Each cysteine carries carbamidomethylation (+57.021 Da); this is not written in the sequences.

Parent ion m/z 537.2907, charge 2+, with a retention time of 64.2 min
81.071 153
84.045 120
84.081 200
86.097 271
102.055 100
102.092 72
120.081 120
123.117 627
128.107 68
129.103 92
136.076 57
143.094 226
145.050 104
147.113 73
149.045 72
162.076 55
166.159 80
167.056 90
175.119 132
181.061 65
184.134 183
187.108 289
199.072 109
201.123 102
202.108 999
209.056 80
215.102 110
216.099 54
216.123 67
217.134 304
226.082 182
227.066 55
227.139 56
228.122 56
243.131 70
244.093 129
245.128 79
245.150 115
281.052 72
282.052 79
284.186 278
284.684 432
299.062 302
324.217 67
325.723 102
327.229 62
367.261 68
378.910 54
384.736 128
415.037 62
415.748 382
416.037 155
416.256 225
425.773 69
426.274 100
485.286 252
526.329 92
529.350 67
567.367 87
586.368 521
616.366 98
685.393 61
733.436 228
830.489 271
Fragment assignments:
mz,ion
175.12,y1 +R
529.35,y4 +IQI
586.37,y5 +G
733.44,y6 +F
830.49,y7 +P
415.75,y7++
244.09,b2 +EN
226.08,b2-H2O
227.07,b2-NH3
102.06,a1
216.10,a2
84.05,E-H2O immonium
86.10,L/I immonium
120.08,F immonium
Best hit: ENPFGIQIR (0.99)
Modifications: none; Formula: C48H76N14O14; Calculated monoisotopic mass: 1072.5665 Da; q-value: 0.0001; Protein match: Sucrase-isomaltase, intestinal (Mgam, A0A571BF69); Measured neutral mass: 1072.567 Da; Residues whose order the peaks leave open: E1-N2, I6-I8

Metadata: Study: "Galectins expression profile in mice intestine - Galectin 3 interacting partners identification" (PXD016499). Origin (species): Mus musculus. Recorded for this sample: strain: C57BL/6; material: jejunum enterocytes. The peptides come from proteins digested with trypsin. Peptide fragmentation: HCD.